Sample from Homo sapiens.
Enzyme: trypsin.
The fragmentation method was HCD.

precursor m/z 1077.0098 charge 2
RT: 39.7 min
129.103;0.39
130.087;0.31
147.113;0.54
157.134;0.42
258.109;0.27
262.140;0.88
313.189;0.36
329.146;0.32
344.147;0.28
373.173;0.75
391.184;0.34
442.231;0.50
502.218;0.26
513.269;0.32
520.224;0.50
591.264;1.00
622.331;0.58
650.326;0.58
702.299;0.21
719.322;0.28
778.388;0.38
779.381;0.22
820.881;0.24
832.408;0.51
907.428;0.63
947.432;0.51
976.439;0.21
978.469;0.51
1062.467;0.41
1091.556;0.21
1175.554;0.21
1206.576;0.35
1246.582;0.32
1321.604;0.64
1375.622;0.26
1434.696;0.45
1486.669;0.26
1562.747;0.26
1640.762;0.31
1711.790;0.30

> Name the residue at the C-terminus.
Lysine (K).

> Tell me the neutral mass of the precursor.
The expression (m/z − 1.00728) × 2 evaluates to 2152.005 Da.

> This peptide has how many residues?
The peptide is 19 residues long.

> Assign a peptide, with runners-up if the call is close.
ALQEAHQQ(deam)ALDDLQAEEDK (firm, 99%)

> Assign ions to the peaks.
129.103 -> y1-18, 130.087 -> y1-17, 147.113 -> y1, 157.134 -> a2, 258.109 -> internal-QE, 262.140 -> y2, 313.189 -> b3, 329.146 -> internal-QEA, 344.147 -> internal-LDD, 373.173 -> y3-18, 391.184 -> y3, 442.231 -> b4, 502.218 -> y4-18, 513.269 -> b5, 520.224 -> y4, 591.264 -> y5, 622.331 -> a6, 650.326 -> b6, 702.299 -> y6-17, 719.322 -> y6, 778.388 -> b7, 820.881 -> y14^2, 832.408 -> y7, 907.428 -> b8, 947.432 -> y8, 976.439 -> y17-17^2, 978.469 -> b9, 1062.467 -> y9, 1091.556 -> b10, 1175.554 -> y10, 1206.576 -> b11, 1246.582 -> y11, 1321.604 -> b12, 1375.622 -> y12, 1434.696 -> b13, 1486.669 -> y13-17, 1562.747 -> b14, 1640.762 -> y14, 1711.790 -> y15

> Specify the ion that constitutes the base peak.
Identity of m/z 591.264: y5 - the last 5 residues (AEEDK), charge 1+.